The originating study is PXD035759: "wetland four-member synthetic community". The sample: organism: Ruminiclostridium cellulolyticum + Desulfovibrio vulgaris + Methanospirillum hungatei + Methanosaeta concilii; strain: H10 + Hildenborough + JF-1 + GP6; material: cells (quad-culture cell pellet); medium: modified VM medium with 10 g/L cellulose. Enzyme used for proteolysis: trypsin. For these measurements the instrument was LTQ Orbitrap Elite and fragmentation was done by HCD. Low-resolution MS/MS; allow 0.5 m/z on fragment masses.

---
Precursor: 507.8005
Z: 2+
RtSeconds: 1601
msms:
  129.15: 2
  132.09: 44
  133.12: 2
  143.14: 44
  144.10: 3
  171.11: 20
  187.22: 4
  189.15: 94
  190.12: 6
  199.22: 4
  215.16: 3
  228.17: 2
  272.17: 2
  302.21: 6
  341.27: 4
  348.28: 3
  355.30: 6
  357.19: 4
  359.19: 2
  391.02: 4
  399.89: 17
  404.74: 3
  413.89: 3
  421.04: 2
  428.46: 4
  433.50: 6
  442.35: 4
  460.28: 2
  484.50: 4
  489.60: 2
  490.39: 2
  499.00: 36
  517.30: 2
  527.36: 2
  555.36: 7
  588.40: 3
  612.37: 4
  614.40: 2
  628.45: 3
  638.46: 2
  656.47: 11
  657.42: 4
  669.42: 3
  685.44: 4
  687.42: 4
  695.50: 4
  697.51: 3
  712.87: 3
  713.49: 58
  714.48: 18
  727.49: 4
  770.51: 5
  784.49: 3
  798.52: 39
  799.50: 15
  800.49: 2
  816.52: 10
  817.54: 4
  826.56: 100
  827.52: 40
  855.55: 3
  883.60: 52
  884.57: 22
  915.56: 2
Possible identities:
  VVREATGLGL, almost certain
Modifications: none
Molecular formula: C44H79N13O14
Calculated mass: 1013.5869 Da
Share of listed intensity explained: 74%
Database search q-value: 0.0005
From protein: Large ribosomal subunit protein bL12 (rplL, B8I5N1)
Location: 78-87
Species: Ruminiclostridium cellulolyticum
Cleavage: one end was not made by the enzyme
Assigned peaks:
b8: 826.56
y2: 189.15
b7: 713.49
b9: 883.60
y1: 132.09
b8 M+1: 827.52
p-H2O^2: 499.00
b9 M+1: 884.57
a2 or y2-H2O: 171.11
b7 M+1: 714.48
y8-H2O^2: 399.89
b6: 656.47
y8: 816.52
b5: 555.36
b3: 355.30
y3: 302.21
a7: 685.44
b6 M+1: 657.42
b7-H2O: 695.50
b2: 199.22
y4-H2O: 341.27
y8 M+1: 817.54
a9: 855.55
a6: 628.45
y9: 915.56
a5: 527.36
b6-H2O: 638.46
y5: 460.28